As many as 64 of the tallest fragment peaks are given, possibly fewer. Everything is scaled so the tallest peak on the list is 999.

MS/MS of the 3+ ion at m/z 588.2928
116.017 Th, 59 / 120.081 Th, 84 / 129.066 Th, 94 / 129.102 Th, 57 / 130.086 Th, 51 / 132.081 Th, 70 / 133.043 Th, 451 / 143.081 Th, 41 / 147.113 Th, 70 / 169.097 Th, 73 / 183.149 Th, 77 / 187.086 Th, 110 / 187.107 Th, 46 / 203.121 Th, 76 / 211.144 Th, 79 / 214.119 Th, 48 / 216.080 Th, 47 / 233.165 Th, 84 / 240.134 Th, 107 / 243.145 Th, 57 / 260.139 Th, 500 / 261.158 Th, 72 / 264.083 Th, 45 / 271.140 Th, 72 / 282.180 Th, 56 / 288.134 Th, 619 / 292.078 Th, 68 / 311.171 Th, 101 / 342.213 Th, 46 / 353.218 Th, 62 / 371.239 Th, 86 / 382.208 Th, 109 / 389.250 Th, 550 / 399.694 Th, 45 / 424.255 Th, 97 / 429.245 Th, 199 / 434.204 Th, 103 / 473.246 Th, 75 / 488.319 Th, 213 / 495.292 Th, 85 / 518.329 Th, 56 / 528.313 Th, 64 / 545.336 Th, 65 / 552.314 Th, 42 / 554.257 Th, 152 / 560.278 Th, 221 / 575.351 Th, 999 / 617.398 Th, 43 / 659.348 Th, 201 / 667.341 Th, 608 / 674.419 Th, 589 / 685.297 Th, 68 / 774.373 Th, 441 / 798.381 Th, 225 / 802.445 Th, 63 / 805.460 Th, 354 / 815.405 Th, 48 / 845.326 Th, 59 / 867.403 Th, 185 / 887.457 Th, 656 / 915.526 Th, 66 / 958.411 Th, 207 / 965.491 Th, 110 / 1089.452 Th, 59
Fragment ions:
129.066,int AG
129.102,y1-H2O
130.086,y1-NH3
133.043,imm(C(cam))
143.081,int AA
147.113,y1
169.097,int PA
183.149,a2
187.107,int VS
211.144,b2
214.119,int AAA
240.134,int PAA
264.083,int MC(cam)-CO
271.140,int AAAG
282.180,b3
292.078,int MC(cam)
311.171,int PAAA
342.213,int VK(gg)
353.218,b4
371.239,y2-H2O
382.208,int PAAAA
389.250,y2
424.255,b5
429.245,int SVK(gg)
488.319,y3
495.292,b6
528.313,int VSVK(gg)
552.314,b7
575.351,y4
667.341,b8
674.419,y5
798.381,b9
805.460,y6
958.411,b10
965.491,y7
1089.452,b11
Suggested sequence: LPAAAAGDMC(cam)MVSVK(gg)K, confident
PTMs: carbamidomethylation on C10 and a diglycine remnant of ubiquitin on K15
Elemental formula: C73H127N21O23S3
Calculated monoisotopic mass: 1761.8576 Da
Precursor mass error: -0.6 ppm
Matched intensity: 59%
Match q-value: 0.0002
From protein: 60s ribosomal protein l23 (A0A0F7SES1)
Taxon: Phaffia rhodozyma
Precursor neutral mass: 1761.857 Da
Residues whose order the peaks leave open: L1-P2
Likely also present: TWIDVSGSGPR, charge 2, m/z 587.80; its peaks: b2 288.134, y5 473.246, y6 560.278, y7 659.348, y8 774.373, y9 887.457

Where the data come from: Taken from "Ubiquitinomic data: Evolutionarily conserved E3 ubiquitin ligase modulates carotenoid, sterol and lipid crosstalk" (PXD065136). Sample organism: Phaffia rhodozyma. The protease here was trypsin. Mass spectrometer: Q Exactive HF-X. Fragmentation method: HCD.